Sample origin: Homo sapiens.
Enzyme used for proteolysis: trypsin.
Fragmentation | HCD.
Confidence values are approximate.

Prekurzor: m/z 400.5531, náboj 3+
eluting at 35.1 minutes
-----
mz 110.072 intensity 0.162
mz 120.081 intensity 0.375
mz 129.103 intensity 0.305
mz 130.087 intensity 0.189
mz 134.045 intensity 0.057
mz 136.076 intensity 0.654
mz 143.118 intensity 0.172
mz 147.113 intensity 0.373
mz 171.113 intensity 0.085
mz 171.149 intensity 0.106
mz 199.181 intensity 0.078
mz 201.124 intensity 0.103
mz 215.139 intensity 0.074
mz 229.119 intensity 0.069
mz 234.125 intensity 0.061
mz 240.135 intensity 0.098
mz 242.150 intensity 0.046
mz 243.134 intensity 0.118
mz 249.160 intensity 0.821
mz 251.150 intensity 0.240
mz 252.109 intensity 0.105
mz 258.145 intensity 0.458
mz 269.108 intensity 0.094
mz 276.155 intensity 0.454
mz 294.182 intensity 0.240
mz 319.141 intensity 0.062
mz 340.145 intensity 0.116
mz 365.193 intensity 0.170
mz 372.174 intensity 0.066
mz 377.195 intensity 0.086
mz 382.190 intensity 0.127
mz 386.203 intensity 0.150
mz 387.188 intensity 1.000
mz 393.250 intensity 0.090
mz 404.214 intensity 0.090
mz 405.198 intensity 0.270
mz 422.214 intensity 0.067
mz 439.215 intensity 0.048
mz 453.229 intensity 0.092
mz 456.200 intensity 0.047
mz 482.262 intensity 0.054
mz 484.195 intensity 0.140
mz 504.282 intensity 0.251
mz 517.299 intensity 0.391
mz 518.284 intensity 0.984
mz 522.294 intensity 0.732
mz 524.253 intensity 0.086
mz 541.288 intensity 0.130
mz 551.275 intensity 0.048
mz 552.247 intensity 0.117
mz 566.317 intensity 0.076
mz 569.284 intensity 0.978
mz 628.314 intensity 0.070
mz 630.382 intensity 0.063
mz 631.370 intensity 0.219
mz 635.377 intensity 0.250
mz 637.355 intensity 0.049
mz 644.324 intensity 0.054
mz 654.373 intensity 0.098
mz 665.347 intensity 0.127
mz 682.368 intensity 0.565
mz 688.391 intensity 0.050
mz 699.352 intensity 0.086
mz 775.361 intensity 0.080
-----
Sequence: IHNFGLIQ[+0.9840]EK
Assignment confidence: almost certain
Precursor mass error: +2.4 ppm | Bond coverage: 8 of 9 | Protein match: Very long-chain specific acyl-CoA dehydrogenase, mitochondrial (ACADVL, P49748) | Taxon: Homo sapiens
Peak annotations:
110.072 immonium H
120.081 immonium F
129.103 y1-H2O
130.087 y1-NH3
143.118 GL-CO internal
147.113 y1
171.113 GL internal
215.139 IQ[+0.9840]-CO internal
243.134 IQ[+0.9840] internal
251.150 b2
252.109 HN internal
258.145 y2-H2O
276.155 y2
319.141 NFG internal
365.193 b3
372.174 IQ[+0.9840]E internal
387.188 y3-H2O
405.198 y3
456.200 HNFG internal
518.284 y4
541.288 a5
551.275 b5-H2O
569.284 b5
631.370 y5
654.373 a6
665.347 b6-NH3
682.368 b6
688.391 y6